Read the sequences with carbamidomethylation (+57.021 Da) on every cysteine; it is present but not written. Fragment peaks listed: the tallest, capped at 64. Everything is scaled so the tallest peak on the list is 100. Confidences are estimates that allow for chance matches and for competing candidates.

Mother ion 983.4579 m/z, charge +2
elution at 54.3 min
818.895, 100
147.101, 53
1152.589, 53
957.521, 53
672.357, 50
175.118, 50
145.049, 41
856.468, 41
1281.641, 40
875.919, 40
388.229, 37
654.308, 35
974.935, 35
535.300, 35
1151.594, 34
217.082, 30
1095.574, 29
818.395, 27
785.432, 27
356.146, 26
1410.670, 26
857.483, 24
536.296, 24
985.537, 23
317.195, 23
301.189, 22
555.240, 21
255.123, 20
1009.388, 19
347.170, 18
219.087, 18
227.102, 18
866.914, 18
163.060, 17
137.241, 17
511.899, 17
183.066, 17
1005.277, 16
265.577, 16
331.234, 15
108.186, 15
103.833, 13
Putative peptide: SENPEEEGHTALHFAAAR (confident, 99%)
Modifications: none
Formula: C83H124N26O30
Monoisotopic mass: 1964.8977 Da
Error: +1.8 ppm
Explained intensity: 40%
Backbone bonds with an ion: 11 of 17
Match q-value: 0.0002
Observed mass: 1964.901 Da
Stretches of unproven order: S1-E2, P4-E7, G8-H9
Identified fragments: {"y1": 175.118, "b2": 217.082, "y3": 317.195, "int PEE": 356.146, "y4": 388.229, "y5": 535.300, "y6": 672.357, "y7": 785.432, "y15^2+": 818.395, "y8": 856.468, "y16-NH3^2+": 866.914, "y9": 957.521, "precursor-NH3^2+": 974.935, "b9": 1009.388, "y11": 1151.594}

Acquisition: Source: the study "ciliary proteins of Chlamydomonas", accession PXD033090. Sample from Chlamydomonas reinhardtii. Recorded for this sample: strain: 21gr (CC-1690, mt+); genotype: wild type; material: cilia. Proteolysis was carried out with trypsin. Acquisition: HCD on Q Exactive HF.